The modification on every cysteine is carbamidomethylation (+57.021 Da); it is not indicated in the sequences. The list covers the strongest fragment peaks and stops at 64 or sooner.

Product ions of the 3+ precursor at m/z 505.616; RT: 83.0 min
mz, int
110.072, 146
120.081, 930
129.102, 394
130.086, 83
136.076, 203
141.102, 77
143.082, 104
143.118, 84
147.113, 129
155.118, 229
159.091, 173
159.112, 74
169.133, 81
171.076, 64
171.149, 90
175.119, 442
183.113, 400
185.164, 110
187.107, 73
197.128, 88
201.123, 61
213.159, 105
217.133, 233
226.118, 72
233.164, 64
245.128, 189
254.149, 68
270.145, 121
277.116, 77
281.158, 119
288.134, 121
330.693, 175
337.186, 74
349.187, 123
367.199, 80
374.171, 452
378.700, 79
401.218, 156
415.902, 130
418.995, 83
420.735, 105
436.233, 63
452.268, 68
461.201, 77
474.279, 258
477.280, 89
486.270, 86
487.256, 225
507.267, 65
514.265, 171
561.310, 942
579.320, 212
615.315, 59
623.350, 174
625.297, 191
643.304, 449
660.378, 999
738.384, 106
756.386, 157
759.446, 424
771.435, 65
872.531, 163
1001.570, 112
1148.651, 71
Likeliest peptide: [Delta:H(2)C(2)]-VGSPFELVVSGNKR - 90%
PTMs: an acetaldehyde adduct on the N-terminus | Calculated monoisotopic mass: 1513.8253 Da | Bonds covered: 10 of 13 | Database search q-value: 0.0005 | Source protein: CD109 antigen (CD109, Q6YHK3) | Location: 479-492 | Neutral mass: 1513.826 Da
Assignments: 120.081 -> imm F; 155.118 -> a2; 159.112 -> VS-CO internal; 175.119 -> y1; 183.113 -> b2; 185.164 -> LV-CO internal; 187.107 -> VS internal; 213.159 -> LV internal; 217.133 -> PF-CO internal; 245.128 -> PF internal; 270.145 -> b3; 277.116 -> FE internal; 281.158 -> y5^2; 330.693 -> y6^2; 349.187 -> b4-H2O; 367.199 -> b4; 374.171 -> PFE internal; 415.902 -> y11^3; 461.201 -> SPFE internal; 474.279 -> y4; 486.270 -> a5; 487.256 -> PFEL internal; 514.265 -> b5; 561.310 -> y5; 615.315 -> a6; 623.350 -> y11^2; 625.297 -> b6-H2O; 643.304 -> b6; 660.378 -> y6; 738.384 -> b7-H2O; 756.386 -> b7; 759.446 -> y7; 872.531 -> y8; 1001.570 -> y9; 1148.651 -> y10

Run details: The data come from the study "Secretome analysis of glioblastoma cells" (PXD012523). The sample was sourced from Homo sapiens. Sample details: strain: LN308 glioblastoma cell line; material: conditioned medium (secretome); medium: serum-free DMEM; extract: ethanol-precipitated proteins, tryptic digest. Digest: trypsin. The spectra come from Q Exactive, and fragmentation was by HCD.